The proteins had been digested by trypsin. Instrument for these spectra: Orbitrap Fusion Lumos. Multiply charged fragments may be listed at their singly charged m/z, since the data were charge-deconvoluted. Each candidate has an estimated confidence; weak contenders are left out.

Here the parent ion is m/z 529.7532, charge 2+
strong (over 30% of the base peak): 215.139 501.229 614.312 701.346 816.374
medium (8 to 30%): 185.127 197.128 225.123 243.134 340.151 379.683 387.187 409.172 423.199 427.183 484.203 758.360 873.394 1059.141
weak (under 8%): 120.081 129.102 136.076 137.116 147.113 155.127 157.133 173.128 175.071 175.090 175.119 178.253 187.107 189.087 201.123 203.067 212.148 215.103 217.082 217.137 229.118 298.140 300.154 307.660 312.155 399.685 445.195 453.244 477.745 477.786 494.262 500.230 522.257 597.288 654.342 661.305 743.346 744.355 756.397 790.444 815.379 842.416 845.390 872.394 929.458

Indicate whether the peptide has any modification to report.
Yes, report a heavy SILAC label on R9.

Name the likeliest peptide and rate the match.
* ELDSLNSDR(+10.01), 0.99

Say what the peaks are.
185.127 → y1
300.154 → y2
387.187 → y3
501.229 → y4
614.312 → y5
307.660 → y5^2
701.346 → y6
816.374 → y7
929.458 → y8
243.134 → b2
445.195 → b4
484.203 → y4-NH3
597.288 → y5-NH3
399.685 → y7-H2O^2
225.123 → b2-H2O
340.151 → b3-H2O
427.183 → b4-H2O
215.139 → a2
173.128 → internal SL-CO
175.071 → internal DS-CO
201.123 → internal SL
203.067 → internal DS
229.118 → internal LD

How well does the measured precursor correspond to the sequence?
By calculation the m/z is 529.7530, which means an error of +0.3 ppm.